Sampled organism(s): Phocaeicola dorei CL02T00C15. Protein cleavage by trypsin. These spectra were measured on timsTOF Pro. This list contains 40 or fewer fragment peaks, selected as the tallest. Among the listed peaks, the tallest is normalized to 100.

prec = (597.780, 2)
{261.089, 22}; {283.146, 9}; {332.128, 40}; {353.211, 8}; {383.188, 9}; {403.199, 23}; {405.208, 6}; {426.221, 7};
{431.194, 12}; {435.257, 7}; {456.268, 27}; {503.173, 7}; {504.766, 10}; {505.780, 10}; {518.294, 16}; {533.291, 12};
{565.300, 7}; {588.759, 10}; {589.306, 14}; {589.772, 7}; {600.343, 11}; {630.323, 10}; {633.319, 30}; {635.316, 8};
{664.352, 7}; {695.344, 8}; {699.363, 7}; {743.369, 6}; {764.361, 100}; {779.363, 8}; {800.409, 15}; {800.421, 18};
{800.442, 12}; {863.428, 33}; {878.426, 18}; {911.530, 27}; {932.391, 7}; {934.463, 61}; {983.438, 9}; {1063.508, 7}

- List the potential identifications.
  MEAVMDIETR
Confidence: 99%

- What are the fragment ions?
  b2	261.089
b3	332.128
a4	403.199
y3	405.208
b4	431.194
y4	518.294
y5	633.319
y6	764.361
y7	863.428
y8	934.463
y9	1063.508

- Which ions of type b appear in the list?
  b2, b3 and b4.

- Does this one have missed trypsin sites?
  No missed cleavages.

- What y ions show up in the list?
  y3, y4, y5, y6, y7, y8 and y9.

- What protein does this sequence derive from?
  M13 family metallopeptidase (QNN11_06735, A0AA95HMT6), residues 223 to 232; number of other genes with the same peptide: 4.